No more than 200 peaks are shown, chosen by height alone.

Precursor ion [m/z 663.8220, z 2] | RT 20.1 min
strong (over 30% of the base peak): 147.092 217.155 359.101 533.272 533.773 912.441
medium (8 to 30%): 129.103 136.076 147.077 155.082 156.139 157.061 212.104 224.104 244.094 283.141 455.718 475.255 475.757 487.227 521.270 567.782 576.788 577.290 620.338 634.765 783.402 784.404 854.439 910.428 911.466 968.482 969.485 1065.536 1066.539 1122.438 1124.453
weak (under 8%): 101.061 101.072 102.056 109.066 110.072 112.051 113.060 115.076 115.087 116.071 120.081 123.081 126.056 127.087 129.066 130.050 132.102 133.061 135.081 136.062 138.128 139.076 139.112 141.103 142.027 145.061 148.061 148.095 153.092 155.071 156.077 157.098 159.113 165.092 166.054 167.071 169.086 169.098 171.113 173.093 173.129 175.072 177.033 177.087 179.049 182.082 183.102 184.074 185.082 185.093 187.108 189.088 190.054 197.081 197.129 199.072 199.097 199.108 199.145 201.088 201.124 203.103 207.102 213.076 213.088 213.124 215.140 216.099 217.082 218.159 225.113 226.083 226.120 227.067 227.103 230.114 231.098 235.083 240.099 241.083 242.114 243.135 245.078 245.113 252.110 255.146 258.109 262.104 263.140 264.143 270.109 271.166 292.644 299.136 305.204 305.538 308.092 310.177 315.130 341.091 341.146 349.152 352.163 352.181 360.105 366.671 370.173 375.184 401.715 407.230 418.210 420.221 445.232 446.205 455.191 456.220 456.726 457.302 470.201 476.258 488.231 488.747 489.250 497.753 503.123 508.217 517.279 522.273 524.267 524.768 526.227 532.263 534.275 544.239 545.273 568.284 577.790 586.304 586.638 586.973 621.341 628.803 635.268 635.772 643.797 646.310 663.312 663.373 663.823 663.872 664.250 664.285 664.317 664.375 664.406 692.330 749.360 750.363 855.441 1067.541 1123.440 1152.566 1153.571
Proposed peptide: SSSPGGAYVTRSSA (confidence 99%)
PTMs: none; Elemental formula: C54H87N17O22; Share of listed intensity explained: 41%; Backbone bonds with an ion: 11 of 13; Neutral mass: 1325.629 Da
Peaks accounted for: 533.272: y11++, 533.773: y11++ isotope, 968.482: y10, 783.402: y7, 1065.536: y11, 620.338: y6, 576.788: y12++, 521.270: y5, 244.094: b3-H2O, 911.466: y9, 567.782: y12-H2O++, 1066.539: y11 isotope, 969.485: y10 isotope, 283.141: internal PGGA, 157.061: b2-H2O, 136.076: Y immonium, 784.404: y7 isotope, 147.077: a2, 577.290: y12++ isotope, 212.104: internal PGG, 224.104: internal SPG-H2O, 854.439: y8, 175.072: b2, 446.205: internal PGGAY, 568.284: y12-H2O++ isotope, 534.275: y11++ 2nd isotope, 420.221: y4, 621.341: y6 isotope, 1152.566: y12, 524.267: y11-H2O++, 242.114: internal SPG, 855.441: y8 isotope, 522.273: y5 isotope, 177.087: y2, 262.104: b3, 545.273: internal PGGAYV, 524.768: y11-H2O++ isotope, 299.136: internal SPGG, 577.790: y12++ 2nd isotope, 1067.541: y11 2nd isotope, 341.146: b4-H2O, 1153.571: y12 isotope, 455.191: b6-H2O, 663.823: prec++, 526.227: b7-H2O, 532.263: b11++, 349.152: internal GGAY, 544.239: b7

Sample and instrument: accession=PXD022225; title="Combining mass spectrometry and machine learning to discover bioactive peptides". Taxonomy: Mus musculus. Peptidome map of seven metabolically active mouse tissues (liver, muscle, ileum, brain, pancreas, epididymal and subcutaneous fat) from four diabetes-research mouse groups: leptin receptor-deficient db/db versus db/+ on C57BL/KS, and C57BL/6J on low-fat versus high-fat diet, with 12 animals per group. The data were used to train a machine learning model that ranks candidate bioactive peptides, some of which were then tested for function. Sample conditions: material: brain; strain: C57BL/KS; genotype: Lepr db/+; health: lean control; time: age 15 weeks. Enzyme: none (no digestion step). Fragmentation used: HCD.